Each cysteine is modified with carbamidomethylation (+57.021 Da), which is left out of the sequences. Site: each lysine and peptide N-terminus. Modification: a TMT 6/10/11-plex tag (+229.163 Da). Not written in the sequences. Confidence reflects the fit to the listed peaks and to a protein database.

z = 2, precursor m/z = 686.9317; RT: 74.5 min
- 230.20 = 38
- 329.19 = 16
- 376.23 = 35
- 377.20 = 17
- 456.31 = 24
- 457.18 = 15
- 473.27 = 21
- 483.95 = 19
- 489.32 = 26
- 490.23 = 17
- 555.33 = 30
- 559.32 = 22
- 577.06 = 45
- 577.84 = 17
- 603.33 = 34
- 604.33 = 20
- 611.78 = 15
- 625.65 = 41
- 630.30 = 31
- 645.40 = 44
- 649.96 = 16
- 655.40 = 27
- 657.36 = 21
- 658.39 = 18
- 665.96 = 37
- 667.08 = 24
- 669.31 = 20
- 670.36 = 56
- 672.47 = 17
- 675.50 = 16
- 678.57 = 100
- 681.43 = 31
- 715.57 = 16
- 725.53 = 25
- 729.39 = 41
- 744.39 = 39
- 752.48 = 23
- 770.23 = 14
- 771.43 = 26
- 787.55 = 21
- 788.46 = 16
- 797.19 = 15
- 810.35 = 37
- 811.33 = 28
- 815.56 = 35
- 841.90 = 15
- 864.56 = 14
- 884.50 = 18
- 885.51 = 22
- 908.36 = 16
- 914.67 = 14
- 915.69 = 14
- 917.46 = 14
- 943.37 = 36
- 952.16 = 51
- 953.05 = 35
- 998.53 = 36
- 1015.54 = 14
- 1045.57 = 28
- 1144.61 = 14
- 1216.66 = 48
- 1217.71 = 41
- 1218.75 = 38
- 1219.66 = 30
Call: VQEALLNK
Est. probability: 75%
Alternative assignments: VQAENLLK (prob. 10%)
More than one sequence is compatible with the scan.
Observed mass: 1371.849 Da
Assignments (best match):
| m/z | ion |
|---|---|
| 376.23 | y1 |
| 603.33 | y3 |
| 752.48 | b5-H2O |
| 657.36 | b4 |
| 473.27 | y2-NH3 |
| 787.55 | y5 |
| 329.19 | b1 |

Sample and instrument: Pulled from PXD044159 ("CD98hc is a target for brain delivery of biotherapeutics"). Species sampled: Homo sapiens. The enzyme used for digestion was trypsin. MS instrument: Orbitrap Fusion | fragmentation: CID. The fragment scans are low resolution (about ±0.5 m/z).